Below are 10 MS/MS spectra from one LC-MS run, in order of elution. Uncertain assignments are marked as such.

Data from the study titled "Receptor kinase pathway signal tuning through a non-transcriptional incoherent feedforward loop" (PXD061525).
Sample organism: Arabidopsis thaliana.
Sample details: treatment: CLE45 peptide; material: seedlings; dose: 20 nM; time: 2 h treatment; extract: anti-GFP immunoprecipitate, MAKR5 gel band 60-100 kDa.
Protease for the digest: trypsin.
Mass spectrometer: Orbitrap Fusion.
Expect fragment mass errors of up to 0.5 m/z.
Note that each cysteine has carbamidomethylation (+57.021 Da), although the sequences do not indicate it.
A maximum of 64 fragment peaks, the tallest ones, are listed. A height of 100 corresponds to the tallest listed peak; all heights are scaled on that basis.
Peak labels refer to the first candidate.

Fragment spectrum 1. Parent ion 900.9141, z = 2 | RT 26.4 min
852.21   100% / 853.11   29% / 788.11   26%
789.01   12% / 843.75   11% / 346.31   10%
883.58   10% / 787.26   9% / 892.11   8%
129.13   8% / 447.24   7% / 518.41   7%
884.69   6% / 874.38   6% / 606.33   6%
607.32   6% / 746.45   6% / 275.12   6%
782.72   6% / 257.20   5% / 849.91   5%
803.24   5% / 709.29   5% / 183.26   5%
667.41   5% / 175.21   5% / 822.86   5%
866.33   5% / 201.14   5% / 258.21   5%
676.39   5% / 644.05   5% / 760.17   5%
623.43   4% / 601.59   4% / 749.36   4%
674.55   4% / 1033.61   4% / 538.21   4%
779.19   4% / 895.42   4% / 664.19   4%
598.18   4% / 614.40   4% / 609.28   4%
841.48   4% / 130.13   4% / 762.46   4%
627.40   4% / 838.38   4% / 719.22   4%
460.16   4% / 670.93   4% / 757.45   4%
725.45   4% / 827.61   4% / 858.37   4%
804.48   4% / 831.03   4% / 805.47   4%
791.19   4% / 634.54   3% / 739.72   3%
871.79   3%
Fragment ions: no assignments
Best hit: unidentified

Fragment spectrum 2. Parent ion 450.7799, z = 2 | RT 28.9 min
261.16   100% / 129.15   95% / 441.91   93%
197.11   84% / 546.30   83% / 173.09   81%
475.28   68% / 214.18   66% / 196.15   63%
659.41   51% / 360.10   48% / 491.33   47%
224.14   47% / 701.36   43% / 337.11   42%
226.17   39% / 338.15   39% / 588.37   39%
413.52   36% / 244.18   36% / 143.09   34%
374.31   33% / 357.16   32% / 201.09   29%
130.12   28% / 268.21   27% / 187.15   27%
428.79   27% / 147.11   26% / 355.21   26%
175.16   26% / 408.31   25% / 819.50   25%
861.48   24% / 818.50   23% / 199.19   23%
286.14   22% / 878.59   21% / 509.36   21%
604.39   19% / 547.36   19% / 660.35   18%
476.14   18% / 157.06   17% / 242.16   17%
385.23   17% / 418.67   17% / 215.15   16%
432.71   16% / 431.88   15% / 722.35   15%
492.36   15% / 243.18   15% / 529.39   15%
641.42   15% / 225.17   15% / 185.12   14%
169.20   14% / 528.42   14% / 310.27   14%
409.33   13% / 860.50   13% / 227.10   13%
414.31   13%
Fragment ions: 147.11 (y1), 261.16 (y2), 374.31 (y3), 475.28 (y4), 546.30 (y5), 659.41 (y6), 242.16 (b2), 355.21 (b3), 129.15 (y1-H2O), 641.42 (y6-H2O), 224.14 (b2-H2O), 408.31 (b4-H2O), 509.36 (b5-H2O), 214.18 (a2), 441.91 (p-H2O++), 476.14 (y4 13C), 547.36 (y5 13C), 660.35 (y6 13C)
Best hit: QLLATINK, probability 98%
Elemental formula: C40H73N11O12; Monoisotopic mass: 899.5440 Da; Order taken from the database: Q1-L2

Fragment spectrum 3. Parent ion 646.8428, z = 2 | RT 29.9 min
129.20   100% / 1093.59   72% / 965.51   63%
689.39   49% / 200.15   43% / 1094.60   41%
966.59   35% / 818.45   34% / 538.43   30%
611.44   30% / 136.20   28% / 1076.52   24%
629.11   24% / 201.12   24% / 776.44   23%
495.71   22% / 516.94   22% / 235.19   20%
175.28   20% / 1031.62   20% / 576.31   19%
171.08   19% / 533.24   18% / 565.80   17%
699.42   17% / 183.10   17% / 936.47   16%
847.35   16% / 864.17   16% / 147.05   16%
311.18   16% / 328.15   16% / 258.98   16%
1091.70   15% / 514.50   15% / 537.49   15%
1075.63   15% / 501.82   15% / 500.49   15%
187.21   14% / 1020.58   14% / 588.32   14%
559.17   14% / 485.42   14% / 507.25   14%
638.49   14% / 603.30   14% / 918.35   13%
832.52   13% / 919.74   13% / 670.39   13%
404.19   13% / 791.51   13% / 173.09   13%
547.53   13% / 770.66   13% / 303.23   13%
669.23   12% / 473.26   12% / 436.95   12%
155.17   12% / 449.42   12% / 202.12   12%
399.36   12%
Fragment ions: 175.28 (y1), 303.23 (y2), 576.31 (y4), 689.39 (y5), 818.45 (y6), 965.51 (y7), 1093.59 (y8), 547.53 (y8++), 611.44 (y9++), 200.15 (b2), 328.15 (b3), 1076.52 (y8-NH3), 538.43 (y8-H2O++), 183.10 (b2-NH3), 311.18 (b3-NH3), 699.42 (b6-H2O), 966.59 (y7 13C), 1094.60 (y8 13C)
Best hit: AKQFELCLQR, probability 99%
Elemental formula: C56H93N17O16S; Monoisotopic mass: 1291.6707 Da; Order taken from the database: C7-L8

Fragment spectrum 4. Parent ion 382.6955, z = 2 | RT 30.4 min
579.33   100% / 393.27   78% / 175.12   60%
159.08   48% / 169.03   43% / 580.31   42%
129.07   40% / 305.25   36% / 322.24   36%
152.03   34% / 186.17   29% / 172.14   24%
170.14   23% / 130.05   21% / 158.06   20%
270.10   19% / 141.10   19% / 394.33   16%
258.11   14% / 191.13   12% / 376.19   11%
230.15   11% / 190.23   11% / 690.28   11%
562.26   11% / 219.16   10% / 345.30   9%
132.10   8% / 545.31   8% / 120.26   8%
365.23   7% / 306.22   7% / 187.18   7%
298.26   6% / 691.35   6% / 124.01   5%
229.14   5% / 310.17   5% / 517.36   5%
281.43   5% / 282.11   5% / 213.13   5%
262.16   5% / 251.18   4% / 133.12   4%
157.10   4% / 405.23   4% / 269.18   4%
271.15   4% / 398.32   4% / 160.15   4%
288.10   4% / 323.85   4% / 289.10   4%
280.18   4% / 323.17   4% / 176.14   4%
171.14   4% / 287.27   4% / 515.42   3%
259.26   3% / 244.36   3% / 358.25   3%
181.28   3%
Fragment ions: no assignments
Best hit: not identified

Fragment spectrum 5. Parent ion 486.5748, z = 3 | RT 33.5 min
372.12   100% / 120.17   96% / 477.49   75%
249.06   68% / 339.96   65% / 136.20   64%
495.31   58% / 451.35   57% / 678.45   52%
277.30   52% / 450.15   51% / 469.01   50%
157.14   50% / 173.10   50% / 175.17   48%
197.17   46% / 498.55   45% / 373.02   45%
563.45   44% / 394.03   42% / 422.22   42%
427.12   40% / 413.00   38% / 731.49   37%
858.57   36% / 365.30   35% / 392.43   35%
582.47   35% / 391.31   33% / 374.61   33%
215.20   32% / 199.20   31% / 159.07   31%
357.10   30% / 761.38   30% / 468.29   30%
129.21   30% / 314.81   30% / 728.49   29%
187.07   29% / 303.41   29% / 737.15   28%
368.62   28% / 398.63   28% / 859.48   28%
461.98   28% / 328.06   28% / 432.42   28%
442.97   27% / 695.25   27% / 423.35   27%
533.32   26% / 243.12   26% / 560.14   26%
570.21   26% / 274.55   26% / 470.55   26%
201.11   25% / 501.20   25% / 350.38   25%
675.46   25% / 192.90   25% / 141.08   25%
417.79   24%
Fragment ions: no assignments
Best hit: unassigned

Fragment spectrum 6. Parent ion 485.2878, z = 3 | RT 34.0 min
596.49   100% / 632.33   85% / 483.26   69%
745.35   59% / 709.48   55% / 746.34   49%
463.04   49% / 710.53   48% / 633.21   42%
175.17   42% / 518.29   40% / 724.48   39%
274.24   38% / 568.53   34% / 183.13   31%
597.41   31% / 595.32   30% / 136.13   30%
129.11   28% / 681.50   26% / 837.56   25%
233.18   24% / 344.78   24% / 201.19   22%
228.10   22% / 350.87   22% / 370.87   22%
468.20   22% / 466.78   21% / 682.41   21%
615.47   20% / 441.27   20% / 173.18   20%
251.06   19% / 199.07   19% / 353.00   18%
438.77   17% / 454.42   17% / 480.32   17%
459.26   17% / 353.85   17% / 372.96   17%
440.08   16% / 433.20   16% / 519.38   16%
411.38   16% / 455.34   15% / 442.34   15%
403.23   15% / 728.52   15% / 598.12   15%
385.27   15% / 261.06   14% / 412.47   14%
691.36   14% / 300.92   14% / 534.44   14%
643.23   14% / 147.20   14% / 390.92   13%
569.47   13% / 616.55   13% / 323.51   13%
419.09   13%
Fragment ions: no assignments
Best hit: no peptide assigned

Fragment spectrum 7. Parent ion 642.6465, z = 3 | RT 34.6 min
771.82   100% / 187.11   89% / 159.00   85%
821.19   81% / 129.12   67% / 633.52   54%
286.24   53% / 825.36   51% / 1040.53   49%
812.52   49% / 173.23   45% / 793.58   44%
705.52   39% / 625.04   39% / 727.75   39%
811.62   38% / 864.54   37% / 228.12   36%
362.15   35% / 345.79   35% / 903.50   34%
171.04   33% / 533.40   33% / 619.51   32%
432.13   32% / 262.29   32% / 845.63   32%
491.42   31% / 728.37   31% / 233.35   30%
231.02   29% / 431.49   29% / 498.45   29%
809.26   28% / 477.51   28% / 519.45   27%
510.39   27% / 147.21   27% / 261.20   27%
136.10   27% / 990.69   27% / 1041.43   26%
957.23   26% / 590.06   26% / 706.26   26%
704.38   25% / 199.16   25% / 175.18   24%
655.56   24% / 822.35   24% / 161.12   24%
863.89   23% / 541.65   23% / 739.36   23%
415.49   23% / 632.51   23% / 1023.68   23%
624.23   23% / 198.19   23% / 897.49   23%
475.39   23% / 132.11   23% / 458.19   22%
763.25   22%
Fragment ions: 147.21 (y1), 362.15 (y4), 475.39 (y5), 903.50 (y9), 1040.53 (y10), 727.75 (y15++), 771.82 (y16++), 821.19 (y17++), 187.11 (b2), 286.24 (b3), 633.52 (b14++), 811.62 (b17++), 129.12 (y1-H2O), 159.00 (imm. W), 1041.43 (y10 13C)
Best hit: DAVVSGGGGWHGQGWLGTGK, probability 99%
Elemental formula: C85H124N26O26; Monoisotopic mass: 1924.9180 Da; Order taken from the database: D1-A2, G6-W10, G12-G14, T18-G19

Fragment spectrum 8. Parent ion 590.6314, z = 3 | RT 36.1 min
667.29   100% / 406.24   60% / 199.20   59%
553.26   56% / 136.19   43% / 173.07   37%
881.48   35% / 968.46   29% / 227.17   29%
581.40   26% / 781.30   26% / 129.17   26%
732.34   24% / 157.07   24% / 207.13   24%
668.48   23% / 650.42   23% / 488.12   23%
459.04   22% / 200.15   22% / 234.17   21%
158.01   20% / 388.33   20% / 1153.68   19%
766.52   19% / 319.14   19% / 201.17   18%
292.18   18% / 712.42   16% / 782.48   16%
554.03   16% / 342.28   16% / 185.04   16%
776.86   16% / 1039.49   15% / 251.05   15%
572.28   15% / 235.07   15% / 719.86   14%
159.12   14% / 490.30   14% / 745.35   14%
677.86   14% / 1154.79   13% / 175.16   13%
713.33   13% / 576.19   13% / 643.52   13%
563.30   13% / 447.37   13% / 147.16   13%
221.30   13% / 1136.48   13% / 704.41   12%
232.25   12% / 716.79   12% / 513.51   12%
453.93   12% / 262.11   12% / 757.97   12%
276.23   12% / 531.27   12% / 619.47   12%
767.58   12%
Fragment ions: 175.16 (y1), 232.25 (y2), 319.14 (y3), 406.24 (y4), 553.26 (y5), 667.29 (y6), 766.52 (y7), 881.48 (y8), 968.46 (y9), 1039.49 (y10), 1153.68 (y11), 227.17 (b2), 1136.48 (y11-NH3), 199.20 (a2), 490.30 (a5), 136.19 (imm. Y), 668.48 (y6 13C), 767.58 (y7 13C), 1154.79 (y11 13C)
Best hit: IIYAGVNASDVNFSSGR, probability 99%
Elemental formula: C77H120N22O26; Monoisotopic mass: 1768.8744 Da; Order taken from the database: Y3-V6

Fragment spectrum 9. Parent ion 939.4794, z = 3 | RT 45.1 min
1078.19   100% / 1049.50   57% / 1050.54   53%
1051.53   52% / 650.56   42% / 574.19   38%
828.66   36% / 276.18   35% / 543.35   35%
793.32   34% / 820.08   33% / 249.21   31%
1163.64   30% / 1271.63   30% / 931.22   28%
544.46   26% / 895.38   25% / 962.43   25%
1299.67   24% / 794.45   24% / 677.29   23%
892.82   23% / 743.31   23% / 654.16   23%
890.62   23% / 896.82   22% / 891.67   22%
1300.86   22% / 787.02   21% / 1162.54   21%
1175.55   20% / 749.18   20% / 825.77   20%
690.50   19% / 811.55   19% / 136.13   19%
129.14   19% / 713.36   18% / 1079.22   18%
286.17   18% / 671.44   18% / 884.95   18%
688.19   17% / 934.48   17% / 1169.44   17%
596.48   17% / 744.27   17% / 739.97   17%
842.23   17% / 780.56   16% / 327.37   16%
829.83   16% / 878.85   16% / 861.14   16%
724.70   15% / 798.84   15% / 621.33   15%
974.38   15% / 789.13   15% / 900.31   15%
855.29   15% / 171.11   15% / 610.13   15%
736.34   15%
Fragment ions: 543.35 (y5), 671.44 (y6), 962.43 (y9), 1049.50 (y10), 1162.54 (y11), 1299.67 (y12), 650.56 (y12++), 596.48 (b11++), 884.95 (b17++), 249.21 (a2), 1163.64 (a11), 136.13 (imm. Y), 1300.86 (y12 13C)
Best hit: LYEEKGTDALAAALAHLSGFSQPPSSR, probability 90%
Elemental formula: C124H194N34O41; Monoisotopic mass: 2815.4141 Da; Order taken from the database: L1-A11, A12-A15, G19-S21, P23-R27

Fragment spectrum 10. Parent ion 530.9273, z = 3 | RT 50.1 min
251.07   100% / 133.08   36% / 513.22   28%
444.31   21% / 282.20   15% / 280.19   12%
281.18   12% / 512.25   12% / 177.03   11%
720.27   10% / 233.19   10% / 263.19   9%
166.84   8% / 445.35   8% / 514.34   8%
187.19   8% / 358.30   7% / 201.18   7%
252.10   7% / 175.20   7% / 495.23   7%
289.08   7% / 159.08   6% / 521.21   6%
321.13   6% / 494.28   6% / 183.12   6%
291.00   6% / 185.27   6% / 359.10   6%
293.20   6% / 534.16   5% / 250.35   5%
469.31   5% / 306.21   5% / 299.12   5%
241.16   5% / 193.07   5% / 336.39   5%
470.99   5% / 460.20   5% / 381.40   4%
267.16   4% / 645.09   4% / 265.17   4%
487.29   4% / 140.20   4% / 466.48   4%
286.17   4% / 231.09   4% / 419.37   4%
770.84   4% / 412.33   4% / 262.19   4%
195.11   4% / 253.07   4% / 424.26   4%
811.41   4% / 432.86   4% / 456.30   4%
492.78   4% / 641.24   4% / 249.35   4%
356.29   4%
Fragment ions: 175.20 (y1), 306.21 (y2), 419.37 (y3), 720.27 (y5), 159.08 (imm. W)
Best hit: TDAPMEIIWDIMR, probability 90%
Elemental formula: C70H111N17O21S2; Monoisotopic mass: 1589.7582 Da; Order taken from the database: T1-I8, W9-D10